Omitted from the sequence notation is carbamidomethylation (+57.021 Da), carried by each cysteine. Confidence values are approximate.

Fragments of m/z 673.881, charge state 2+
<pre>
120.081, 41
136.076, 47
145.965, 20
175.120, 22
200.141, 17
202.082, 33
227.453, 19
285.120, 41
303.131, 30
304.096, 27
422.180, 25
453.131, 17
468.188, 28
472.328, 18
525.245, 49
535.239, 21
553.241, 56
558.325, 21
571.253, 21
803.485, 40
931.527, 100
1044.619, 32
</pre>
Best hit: SNTIQSMLAIIR
P(correct): 0.99
Runners-up: none close
Mods: none
Elemental formula: C57H103N17O18S
Share of listed intensity explained: 44%
Cleavages seen: 6 of 11
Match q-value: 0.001
Measured neutral mass: 1345.747 Da
Ion assignments:
<pre>
120.081, 41 ?
136.076, 47 ?
145.965, 20 ?
175.120, 22 y1
200.141, 17 ?
202.082, 33 b2
227.453, 19 ?
285.120, 41 b3-H2O
303.131, 30 b3
304.096, 27 ?
422.180, 25 ?
453.131, 17 ?
468.188, 28 ?
472.328, 18 y4
525.245, 49 ?
535.239, 21 ?
553.241, 56 ?
558.325, 21 ?
571.253, 21 ?
803.485, 40 y7
931.527, 100 y8
1044.619, 32 y9
</pre>

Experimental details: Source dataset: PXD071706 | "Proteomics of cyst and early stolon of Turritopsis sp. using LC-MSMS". Enzyme: trypsin. Spectra were recorded on LTQ Orbitrap using HCD fragmentation.